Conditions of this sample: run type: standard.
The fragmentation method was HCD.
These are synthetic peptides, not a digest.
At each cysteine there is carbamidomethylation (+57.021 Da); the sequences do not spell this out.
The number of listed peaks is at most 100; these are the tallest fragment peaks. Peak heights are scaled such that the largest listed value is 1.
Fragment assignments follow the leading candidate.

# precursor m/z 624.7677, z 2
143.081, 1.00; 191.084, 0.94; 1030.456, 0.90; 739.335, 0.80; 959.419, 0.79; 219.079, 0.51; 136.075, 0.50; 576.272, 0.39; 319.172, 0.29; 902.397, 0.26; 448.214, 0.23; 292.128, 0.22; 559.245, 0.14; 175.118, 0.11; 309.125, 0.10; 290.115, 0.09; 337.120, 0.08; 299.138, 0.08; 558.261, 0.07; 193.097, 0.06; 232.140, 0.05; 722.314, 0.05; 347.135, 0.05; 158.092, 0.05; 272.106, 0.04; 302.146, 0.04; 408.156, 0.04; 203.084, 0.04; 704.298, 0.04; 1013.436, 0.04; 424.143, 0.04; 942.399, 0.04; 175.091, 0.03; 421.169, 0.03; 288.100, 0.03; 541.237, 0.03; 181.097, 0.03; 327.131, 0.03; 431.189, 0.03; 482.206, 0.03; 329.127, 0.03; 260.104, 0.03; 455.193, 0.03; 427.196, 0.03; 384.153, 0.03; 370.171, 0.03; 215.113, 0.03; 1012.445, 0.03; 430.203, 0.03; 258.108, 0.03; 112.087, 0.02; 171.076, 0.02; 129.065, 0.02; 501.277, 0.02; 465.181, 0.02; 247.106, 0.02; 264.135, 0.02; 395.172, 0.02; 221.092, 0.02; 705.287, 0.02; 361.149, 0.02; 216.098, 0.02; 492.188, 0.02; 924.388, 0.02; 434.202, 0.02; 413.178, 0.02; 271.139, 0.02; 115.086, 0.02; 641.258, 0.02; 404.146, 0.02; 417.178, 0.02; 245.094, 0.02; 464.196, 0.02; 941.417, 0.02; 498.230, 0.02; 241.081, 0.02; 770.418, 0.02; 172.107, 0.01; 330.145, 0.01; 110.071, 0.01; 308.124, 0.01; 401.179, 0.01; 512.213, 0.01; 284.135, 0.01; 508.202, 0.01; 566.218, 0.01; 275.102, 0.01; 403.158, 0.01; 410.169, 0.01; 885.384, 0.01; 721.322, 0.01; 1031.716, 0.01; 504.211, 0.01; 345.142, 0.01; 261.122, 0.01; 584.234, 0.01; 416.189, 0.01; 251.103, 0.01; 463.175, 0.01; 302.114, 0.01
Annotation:
mz,ion
112.09,imm R-NH3
129.07,int AG
136.08,imm Y
158.09,y1-NH3
175.09,int MA-CO
175.12,y1
191.08,a2
193.10,int GY-CO
203.08,int MA
215.11,y2-NH3
219.08,b2
221.09,int GY
232.14,y2
258.11,int QE
260.10,int MAG
264.14,int YQ-CO
272.11,b3-H2O
290.12,b3
292.13,int YQ
299.14,int YY-CO
302.15,y3-NH3
319.17,y3
327.13,int YY
329.13,b4-H2O
345.14,int QES
347.14,b4
370.17,y6++
384.15,int GYY
403.16,int YQE-H2O
421.17,int YQE
430.20,y4-H2O
431.19,y4-NH3
448.21,y4
455.19,int YYQ
492.19,b5-H2O
508.20,int YQES
512.21,int GYYQ
558.26,y5-H2O
559.25,y5-NH3
576.27,y5
584.23,int YYQE
721.32,y6-H2O
722.31,y6-NH3
739.34,y6
902.40,y7
942.40,y8-NH3
959.42,y8
1012.45,y9-H2O
1013.44,y9-NH3
1030.46,y9
Match: SMAGYYQESGR
Reliability: very high
Other candidates: none
Modified residues: none
Molecular formula: C52H77N15O19S
Monoisotopic mass: 1247.5241 Da
Explained intensity: 78%
Cleavages seen: 9 of 10
Order taken from the database: S1-M2